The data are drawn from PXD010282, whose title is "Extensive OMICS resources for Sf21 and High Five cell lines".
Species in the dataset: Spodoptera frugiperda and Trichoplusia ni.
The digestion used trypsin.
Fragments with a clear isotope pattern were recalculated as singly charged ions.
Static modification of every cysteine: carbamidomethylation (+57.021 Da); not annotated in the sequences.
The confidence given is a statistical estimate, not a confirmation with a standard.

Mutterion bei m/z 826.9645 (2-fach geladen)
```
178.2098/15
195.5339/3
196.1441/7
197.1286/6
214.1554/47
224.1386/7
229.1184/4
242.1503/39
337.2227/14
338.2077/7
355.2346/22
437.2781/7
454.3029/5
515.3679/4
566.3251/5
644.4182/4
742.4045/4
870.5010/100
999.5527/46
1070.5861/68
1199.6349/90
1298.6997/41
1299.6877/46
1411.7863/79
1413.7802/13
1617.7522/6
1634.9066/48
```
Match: QIIVEAEPEEIVRK - secure, 99%
Chemical formula: C73H125N19O24; Calculated mass: 1651.9145 Da; Precursor error: -0.0 ppm; Share of listed intensity explained: 80%; Bond coverage: 8 of 13; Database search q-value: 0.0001; Precursor neutral mass: 1651.914 Da; Order taken from the database: Q1-I2, P8-E9, I11-K14
Peak annotations:
a2: 214.1554
b2-H2O: 224.1386
int VE: 229.1184
b2: 242.1503
b3-H2O: 337.2227
b3-NH3: 338.2077
b3: 355.2346
b4-NH3: 437.2781
b4: 454.3029
y4: 515.3679
b5-NH3: 566.3251
y5: 644.4182
y7: 870.5010
y8: 999.5527
y9: 1070.5861
y10: 1199.6349
y11: 1298.6997
y12: 1411.7863